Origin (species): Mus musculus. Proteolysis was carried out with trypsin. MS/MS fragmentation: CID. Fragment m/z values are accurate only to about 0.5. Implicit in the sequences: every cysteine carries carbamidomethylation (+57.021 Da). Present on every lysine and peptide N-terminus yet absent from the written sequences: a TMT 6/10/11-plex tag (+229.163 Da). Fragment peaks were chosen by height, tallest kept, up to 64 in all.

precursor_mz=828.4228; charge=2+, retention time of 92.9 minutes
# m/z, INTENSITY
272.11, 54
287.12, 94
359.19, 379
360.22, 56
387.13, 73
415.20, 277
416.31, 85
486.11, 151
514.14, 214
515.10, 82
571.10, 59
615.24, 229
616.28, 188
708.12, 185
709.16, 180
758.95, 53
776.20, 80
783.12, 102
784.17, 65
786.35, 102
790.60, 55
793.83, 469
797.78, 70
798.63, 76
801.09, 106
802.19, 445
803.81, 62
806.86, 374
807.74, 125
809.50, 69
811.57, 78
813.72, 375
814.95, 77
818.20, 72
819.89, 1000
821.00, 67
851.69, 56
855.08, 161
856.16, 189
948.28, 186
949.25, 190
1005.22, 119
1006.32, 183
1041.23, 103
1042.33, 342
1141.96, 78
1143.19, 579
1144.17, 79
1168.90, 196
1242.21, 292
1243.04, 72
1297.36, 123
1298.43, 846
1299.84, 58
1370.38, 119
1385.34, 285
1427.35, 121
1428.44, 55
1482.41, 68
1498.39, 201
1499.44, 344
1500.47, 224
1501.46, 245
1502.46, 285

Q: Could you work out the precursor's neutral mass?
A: 1654.831 Da = 2 × (m/z − 1.00728).

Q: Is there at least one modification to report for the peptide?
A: No.

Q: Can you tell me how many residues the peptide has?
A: Number of residues: 12.

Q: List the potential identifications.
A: GQVTWFGYESPR
P(correct): 99%

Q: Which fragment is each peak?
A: y2 at 272.11, b1 at 287.12, y3 at 359.19, y3 iso1 at 360.22, a2 at 387.13, b2 at 415.20, b2 iso1 at 416.31, a3 at 486.11, b3 at 514.14, b3 iso1 at 515.10, b4 at 615.24, y6 at 708.12, b5 at 801.09, y7 at 855.08, b6 at 948.28, b7 at 1005.22, y8 at 1041.23, b9 at 1297.36

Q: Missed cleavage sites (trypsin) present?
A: Zero missed sites.

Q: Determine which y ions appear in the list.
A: y2, y3, y6, y7 and y8.

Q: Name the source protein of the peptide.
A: RUN domain-containing protein 3B (Rundc3b, Q6PDC0), residues 81 to 92.